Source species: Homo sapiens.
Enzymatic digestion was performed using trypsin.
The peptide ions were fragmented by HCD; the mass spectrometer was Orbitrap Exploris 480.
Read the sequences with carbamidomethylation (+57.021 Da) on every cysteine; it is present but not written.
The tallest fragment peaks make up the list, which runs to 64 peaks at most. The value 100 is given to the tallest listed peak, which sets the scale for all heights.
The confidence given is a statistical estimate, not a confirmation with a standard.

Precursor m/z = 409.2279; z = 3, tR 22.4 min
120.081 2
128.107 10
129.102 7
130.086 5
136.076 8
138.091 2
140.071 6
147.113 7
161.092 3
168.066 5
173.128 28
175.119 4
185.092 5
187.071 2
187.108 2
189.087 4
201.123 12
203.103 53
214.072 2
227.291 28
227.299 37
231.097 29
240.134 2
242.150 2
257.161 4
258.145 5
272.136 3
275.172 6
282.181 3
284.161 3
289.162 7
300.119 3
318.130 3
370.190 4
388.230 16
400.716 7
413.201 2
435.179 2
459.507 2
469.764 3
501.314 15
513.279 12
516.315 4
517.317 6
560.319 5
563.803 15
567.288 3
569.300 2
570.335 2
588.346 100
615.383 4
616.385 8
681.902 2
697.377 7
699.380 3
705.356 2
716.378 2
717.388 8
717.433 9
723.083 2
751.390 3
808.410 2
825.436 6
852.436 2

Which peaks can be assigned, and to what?
129.102 y1-H2O
130.086 y1-NH3
138.091 y2 2+
147.113 y1
173.128 a2
201.123 b2
257.161 y2-H2O
258.145 y2-NH3
275.172 y2
469.764 y7 2+
513.279 y8 2+
560.319 y4
563.803 y9 2+
697.377 y5
808.410 y6-NH3
825.436 y6
852.436 b7

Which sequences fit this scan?
* VTSIQHWVQK | near certain, 99%